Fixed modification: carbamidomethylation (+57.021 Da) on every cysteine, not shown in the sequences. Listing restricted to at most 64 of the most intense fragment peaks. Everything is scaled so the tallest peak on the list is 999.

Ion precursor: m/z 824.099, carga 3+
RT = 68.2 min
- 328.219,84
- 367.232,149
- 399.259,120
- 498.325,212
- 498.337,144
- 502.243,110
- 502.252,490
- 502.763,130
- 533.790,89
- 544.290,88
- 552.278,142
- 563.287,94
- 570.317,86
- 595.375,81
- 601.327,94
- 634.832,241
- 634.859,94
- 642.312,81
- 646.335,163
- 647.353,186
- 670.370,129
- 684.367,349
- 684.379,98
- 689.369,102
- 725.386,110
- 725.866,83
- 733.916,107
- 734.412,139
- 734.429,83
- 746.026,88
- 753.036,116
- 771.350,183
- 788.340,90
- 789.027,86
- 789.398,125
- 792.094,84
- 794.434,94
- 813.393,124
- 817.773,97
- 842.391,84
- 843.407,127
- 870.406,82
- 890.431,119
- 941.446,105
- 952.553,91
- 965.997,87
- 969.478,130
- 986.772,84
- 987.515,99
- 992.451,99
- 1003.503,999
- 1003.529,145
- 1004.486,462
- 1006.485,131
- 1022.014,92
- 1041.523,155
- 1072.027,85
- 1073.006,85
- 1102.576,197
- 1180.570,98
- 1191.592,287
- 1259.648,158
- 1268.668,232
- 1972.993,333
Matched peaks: [(647.353, "y5"), (1003.503, "y8"), (502.252, "y8(2+)"), (1102.576, "y9"), (601.327, "y10(2+)"), (1022.014, "y19(2+)"), (328.219, "b3"), (498.325, "b5"), (595.375, "b6"), (952.553, "b10"), (1268.668, "b13"), (817.773, "precursor-H2O(3+)")]
Possible peptides:
1. TLIVAPQTAGCVGVVPMQCLQVK at M+1 - 0.70
2. TLIVAPQTAGCVGVVPMQ[Deamidated]CLQVK - 0.10
Either deamidation, or the instrument picked a heavier isotope.

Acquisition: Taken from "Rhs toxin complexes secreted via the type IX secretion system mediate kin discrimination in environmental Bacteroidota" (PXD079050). Organism(s): Chryseobacterium nematophagum. The digest was prepared with trypsin. Instrument used: timsTOF HT.